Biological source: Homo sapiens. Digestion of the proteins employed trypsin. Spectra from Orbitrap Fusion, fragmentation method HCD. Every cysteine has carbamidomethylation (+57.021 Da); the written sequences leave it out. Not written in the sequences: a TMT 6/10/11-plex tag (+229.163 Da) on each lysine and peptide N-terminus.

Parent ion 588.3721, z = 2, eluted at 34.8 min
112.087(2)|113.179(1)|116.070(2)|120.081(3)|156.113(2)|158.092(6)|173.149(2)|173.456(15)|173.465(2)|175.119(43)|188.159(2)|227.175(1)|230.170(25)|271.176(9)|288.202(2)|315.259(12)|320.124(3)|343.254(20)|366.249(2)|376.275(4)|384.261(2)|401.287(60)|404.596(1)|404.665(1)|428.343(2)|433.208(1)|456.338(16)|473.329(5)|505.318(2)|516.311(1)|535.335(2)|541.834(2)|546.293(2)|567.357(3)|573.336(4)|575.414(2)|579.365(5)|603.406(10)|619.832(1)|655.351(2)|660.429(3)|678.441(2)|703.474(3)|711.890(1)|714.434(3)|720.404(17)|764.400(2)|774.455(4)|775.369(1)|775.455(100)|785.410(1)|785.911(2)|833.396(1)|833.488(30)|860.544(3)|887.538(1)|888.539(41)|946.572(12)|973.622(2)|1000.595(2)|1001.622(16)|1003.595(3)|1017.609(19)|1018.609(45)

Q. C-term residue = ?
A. Arginine, symbol R.

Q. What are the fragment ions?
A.
b5+ 775.455
y3+ 401.287
y1+ 175.119
b6+ 888.539
y7+ 833.488
whole tag 230.170
b1+ 343.254
y6+ 720.404
b7+ 1001.622
b2+ 456.338
a1+ 315.259
b3+ 603.406
y2-NH3+ 271.176
y1-NH3+ 158.092
parent-H2O++ 579.365
y5+ 573.336
a6+ 860.544
b4+ 660.429
internal FGD 320.124
immonium F 120.081
y3-NH3+ 384.261
a7+ 973.622
a3+ 575.414
immonium R-NH3 112.087
y2+ 288.202
a2+ 428.343
internal LL 227.175
internal LFGD 433.208
y4+ 516.311

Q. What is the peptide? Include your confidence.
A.
- LLFGDLLR (confident, 99%)

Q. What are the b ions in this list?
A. b1, b2, b3, b4, b5, b6 and b7.

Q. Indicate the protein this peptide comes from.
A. Cytoplasmic dynein 2 heavy chain 1 (DYNC2H1, Q8NCM8), residues 1228 to 1235.

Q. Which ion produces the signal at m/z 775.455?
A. m/z 775.455 is assigned as b5+, that is, the first 5 residues (LLFGD), charge 1+.

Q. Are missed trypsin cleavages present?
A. Zero.